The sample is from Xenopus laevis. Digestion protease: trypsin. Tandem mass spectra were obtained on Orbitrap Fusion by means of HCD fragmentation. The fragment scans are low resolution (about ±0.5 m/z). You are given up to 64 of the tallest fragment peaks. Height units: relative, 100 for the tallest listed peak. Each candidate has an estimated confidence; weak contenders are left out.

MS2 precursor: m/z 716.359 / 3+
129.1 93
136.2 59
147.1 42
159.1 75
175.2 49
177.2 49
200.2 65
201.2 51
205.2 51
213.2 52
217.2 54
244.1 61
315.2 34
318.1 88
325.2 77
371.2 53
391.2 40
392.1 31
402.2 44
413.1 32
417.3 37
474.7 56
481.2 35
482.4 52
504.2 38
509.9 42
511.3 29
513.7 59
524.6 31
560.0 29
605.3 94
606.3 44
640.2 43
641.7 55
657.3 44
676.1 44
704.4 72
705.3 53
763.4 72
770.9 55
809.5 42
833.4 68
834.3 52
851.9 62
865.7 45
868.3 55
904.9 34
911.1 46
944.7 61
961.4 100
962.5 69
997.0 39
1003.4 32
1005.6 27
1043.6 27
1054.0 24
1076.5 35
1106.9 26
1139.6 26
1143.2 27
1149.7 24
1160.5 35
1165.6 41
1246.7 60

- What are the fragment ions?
  175.2 y(1); 391.2 y(3); 504.2 y(4); 605.3 y(5); 704.4 y(6); 833.4 y(7); 961.4 y(8); 1165.6 y(10); 868.3 y(16)^2+; 413.1 b(4); 640.2 b(6); 511.3 b(11)-H2O^2+; 606.3 y(5) 13C; 962.5 y(8) 13C

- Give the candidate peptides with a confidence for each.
  AEDPVQAISAGFQEVTISER - 99%

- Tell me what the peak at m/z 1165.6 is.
  What appears at m/z 1165.6 is y(10), namely the last 10 residues (GFQEVTISER), charge 1+.